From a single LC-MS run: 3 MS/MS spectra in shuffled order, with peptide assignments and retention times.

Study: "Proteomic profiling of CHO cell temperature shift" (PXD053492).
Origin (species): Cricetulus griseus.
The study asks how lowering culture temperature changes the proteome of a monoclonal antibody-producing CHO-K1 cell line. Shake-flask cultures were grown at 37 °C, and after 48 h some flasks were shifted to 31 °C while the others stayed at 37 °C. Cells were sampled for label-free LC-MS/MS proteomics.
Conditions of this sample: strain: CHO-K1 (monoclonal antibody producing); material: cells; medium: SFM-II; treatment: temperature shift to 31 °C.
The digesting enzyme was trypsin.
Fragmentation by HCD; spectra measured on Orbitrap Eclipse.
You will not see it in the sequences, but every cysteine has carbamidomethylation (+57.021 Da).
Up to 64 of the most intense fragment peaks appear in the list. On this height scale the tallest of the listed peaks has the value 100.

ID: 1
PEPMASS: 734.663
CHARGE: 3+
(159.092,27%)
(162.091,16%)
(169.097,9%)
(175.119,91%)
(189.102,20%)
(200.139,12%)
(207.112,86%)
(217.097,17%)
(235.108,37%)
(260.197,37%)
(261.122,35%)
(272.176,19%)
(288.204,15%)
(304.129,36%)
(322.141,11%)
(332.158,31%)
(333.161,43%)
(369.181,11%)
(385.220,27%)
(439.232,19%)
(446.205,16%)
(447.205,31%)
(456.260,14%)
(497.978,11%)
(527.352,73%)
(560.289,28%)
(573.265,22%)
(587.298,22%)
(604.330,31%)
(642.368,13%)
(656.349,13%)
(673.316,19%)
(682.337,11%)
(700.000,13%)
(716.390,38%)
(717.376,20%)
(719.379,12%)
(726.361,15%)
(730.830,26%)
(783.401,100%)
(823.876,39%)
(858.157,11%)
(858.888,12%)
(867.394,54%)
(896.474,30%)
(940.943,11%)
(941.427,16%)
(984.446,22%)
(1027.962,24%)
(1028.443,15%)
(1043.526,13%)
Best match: FSSFSWDNCDEGKDPAVIK
Estimated confidence: 0.99
Fragment ions:
| m/z | ion |
|---|---|
| 159.092 | W immonium |
| 207.112 | a2 |
| 217.097 | b2-H2O |
| 235.108 | b2 |
| 260.197 | y2 |
| 304.129 | b3-H2O |
| 322.141 | b3 |
| 527.352 | y5 |
| 673.316 | y12++ |
| 730.830 | y13++ |
| 823.876 | y14++ |
| 858.888 | y15-NH3++ |
| 867.394 | y15++ |
| 984.446 | y17++ |
| 1027.962 | y18++ |
| 1028.443 | b18++ |
RT (min): 79.5

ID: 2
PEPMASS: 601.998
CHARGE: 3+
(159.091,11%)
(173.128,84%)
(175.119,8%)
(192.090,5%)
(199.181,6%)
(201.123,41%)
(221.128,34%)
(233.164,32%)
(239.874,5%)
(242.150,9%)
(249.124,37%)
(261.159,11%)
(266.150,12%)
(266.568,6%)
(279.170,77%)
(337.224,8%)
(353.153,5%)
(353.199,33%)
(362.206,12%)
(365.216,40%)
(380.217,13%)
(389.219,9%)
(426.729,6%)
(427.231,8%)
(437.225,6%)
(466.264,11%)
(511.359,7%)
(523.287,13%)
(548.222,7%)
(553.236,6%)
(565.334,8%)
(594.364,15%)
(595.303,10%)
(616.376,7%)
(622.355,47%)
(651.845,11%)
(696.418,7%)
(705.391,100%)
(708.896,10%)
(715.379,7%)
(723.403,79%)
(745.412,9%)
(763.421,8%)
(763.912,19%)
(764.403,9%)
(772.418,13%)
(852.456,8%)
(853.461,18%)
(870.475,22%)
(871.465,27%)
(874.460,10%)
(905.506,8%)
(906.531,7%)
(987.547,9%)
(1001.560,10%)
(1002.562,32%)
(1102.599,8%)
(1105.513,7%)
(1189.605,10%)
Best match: FLQLLSDLEELEAKR
Estimated confidence: 0.99
Fragment ions:
| m/z | ion |
|---|---|
| 175.119 | y1 |
| 233.164 | a2 |
| 261.159 | b2 |
| 389.219 | b3 |
| 595.303 | y10++ |
| 616.376 | y5 |
| 651.845 | y11++ |
| 745.412 | y6 |
| 763.421 | y13-H2O++ |
| 763.912 | y13-NH3++ |
| 772.418 | y13++ |
| 874.460 | y7 |
| 987.547 | y8 |
| 1189.605 | y10 |
RT (min): 118.9

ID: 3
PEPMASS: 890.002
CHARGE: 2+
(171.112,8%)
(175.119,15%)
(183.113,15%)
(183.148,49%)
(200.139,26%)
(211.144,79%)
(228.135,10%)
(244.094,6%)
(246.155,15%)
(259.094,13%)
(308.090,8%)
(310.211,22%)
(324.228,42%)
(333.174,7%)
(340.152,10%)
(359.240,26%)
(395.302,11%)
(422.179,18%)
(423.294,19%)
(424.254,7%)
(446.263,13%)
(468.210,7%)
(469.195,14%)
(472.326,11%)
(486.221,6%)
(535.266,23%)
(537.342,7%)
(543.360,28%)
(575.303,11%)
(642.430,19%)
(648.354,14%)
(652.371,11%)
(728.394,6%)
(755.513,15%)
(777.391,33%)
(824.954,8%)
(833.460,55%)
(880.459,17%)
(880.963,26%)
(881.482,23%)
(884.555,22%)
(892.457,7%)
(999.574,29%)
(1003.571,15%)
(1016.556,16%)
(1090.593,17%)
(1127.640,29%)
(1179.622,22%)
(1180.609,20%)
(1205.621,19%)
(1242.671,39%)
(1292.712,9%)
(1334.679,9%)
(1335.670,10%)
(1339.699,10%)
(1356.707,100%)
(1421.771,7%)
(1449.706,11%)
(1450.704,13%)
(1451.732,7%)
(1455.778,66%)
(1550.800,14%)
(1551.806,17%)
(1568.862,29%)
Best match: LPIVNDQDELVAIIAR
Estimated confidence: 0.99
Fragment ions:
| m/z | ion |
|---|---|
| 175.119 | y1 |
| 183.148 | a2 |
| 211.144 | b2 |
| 244.094 | internal DQ |
| 246.155 | y2 |
| 310.211 | internal PIV |
| 324.228 | b3 |
| 359.240 | y3 |
| 395.302 | a4 |
| 423.294 | b4 |
| 424.254 | internal PIVN |
| 472.326 | y4 |
| 486.221 | internal QDEL |
| 537.342 | b5 |
| 543.360 | y5 |
| 642.430 | y6 |
| 652.371 | b6 |
| 728.394 | y13++ |
| 755.513 | y7 |
| 824.954 | y15-NH3++ |
| 833.460 | y15++ |
| 881.482 | precursor-NH3++ |
| 884.555 | y8 |
| 999.574 | y9 |
| 1127.640 | y10 |
| 1242.671 | y11 |
| 1356.707 | y12 |
| 1455.778 | y13 |
| 1568.862 | y14 |
Probably co-isolated: GLGTDEDSLIEIICSR/2 at m/z 889.43, with b2 171.112, b3 228.135, y3 422.179, y4 535.266, y5 648.354, y6 777.391, y9 1090.593, y10 1205.621
RT (min): 117.4